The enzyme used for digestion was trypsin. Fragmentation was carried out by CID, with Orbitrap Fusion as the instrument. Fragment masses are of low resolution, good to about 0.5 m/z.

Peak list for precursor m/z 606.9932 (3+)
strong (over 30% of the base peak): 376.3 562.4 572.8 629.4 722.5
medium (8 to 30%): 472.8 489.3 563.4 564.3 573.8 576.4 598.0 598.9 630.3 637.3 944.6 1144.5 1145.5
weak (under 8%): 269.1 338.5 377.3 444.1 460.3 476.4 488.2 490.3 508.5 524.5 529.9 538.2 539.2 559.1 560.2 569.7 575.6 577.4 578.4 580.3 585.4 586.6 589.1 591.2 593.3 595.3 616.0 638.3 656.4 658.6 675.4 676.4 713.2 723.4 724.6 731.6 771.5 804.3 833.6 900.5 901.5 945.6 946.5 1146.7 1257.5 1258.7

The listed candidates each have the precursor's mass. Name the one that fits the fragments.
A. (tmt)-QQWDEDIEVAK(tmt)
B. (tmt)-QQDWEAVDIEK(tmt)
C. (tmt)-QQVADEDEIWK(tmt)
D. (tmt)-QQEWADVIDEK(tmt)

Answer: C ((tmt)-QQVADEDEIWK(tmt)).

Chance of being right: 0.99
Assigned peaks: y1 at 376.3, y2 at 562.4, y3 at 675.4, y5++ at 460.3, y10++ at 731.6, b3 at 585.4, b4 at 656.4, b5 at 771.5, b6 at 900.5, b8 at 1144.5, b8++ at 572.8, b9 at 1257.5, b9++ at 629.4, b10++ at 722.5, y2 iso1 at 563.4, b3 iso1 at 586.6, y3 iso1 at 676.4, b8 iso1 at 1145.5, b9 iso1 at 1258.7